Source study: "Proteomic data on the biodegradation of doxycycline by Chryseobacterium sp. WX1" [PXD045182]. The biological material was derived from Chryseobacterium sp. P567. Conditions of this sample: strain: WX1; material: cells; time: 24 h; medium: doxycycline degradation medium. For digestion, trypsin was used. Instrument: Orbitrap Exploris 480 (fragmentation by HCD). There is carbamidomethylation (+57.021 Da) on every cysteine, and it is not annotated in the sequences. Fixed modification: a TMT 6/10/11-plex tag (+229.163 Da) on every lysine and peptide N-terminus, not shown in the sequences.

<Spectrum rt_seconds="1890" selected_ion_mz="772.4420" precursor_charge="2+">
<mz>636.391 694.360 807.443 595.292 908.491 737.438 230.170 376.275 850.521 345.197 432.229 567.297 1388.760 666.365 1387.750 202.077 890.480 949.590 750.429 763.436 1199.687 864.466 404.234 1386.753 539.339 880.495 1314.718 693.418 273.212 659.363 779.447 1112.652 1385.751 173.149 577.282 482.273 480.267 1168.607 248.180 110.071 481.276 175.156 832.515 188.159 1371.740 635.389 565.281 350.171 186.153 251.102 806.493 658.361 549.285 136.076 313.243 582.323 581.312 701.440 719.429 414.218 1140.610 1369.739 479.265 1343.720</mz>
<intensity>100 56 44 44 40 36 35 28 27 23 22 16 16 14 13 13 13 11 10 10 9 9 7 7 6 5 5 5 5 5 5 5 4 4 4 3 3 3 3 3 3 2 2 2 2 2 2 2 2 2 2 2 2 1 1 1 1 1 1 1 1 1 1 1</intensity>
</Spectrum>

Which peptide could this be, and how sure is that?
1. DSYVLTPYK (prob. 99%)

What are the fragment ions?
y1: 376.275
y2: 539.339
y3: 636.391
y4: 737.438
y5: 850.521
y6: 949.590
y7: 1112.652
y8: 1199.687
b1: 345.197
b2: 432.229
b3: 595.292
b4: 694.360
b5: 807.443
b6: 908.491
b8: 1168.607
y4-H2O: 719.429
y5-H2O: 832.515
b2-H2O: 414.218
b3-H2O: 577.282
b6-H2O: 890.480
a2: 404.234
a3: 567.297
a4: 666.365
a5: 779.447
a6: 880.495
a8: 1140.610
p-H2O^2: 763.436
internal-SY: 251.102
internal-SYV: 350.171
immonium Y: 136.076
intact tag: 230.170